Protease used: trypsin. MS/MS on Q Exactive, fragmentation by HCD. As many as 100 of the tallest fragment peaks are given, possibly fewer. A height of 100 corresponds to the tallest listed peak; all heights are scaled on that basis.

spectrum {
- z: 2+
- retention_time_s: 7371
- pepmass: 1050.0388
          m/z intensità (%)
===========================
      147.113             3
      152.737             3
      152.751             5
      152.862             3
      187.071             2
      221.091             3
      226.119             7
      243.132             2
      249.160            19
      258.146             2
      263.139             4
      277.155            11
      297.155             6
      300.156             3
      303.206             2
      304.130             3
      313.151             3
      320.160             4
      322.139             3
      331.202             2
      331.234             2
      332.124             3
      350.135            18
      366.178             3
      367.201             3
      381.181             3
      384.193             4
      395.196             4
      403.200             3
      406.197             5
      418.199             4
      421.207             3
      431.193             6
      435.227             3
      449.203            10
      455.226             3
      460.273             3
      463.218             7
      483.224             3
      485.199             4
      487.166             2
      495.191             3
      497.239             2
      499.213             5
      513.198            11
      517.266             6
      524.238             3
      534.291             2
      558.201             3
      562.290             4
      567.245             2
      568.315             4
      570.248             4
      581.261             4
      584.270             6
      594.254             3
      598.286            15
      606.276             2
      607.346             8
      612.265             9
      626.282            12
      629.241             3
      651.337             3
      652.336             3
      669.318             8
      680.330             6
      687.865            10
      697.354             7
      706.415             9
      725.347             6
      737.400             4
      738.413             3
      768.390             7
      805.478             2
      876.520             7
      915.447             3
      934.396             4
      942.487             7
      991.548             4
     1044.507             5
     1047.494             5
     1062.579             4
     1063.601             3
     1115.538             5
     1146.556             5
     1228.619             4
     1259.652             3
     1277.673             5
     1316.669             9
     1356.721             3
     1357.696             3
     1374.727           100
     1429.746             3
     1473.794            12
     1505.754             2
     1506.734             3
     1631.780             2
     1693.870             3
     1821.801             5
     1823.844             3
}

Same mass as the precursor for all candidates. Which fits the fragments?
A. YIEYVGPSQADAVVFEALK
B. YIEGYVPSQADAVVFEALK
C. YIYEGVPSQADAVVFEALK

B, which is YIEGYVPSQADAVVFEALK.

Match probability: 0.99
Interpreted peaks: 1374.727 = y(13), 249.160 = a(2), 350.135 = int. EGY, 598.286 = a(5), 626.282 = b(5), 1473.794 = y(14), 277.155 = b(2), 687.865 = y(13)^2, 449.203 = int. EGYV, 706.415 = y(6), 607.346 = y(5), 463.218 = b(4), 876.520 = y(8), 697.354 = a(6), 725.347 = b(6), 1277.673 = y(12), 499.213 = int. PSQAD, 406.197 = b(3), 1062.579 = y(10), 991.548 = y(9), 320.160 = int. GYV, 263.139 = int. YV, 737.400 = y(14)^2, 570.248 = int. PSQADA, 147.113 = y(1), 313.151 = int. PSQ, 1356.721 = y(13)-18, 300.156 = int. IEG, 1259.652 = y(12)-18, 332.124 = int. EGY-18, 1693.870 = y(16), 1357.696 = y(13)-17, 221.091 = int. GY, 460.273 = y(4), 331.234 = y(3), 243.132 = int. IE, 187.071 = int. EG, 805.478 = y(7)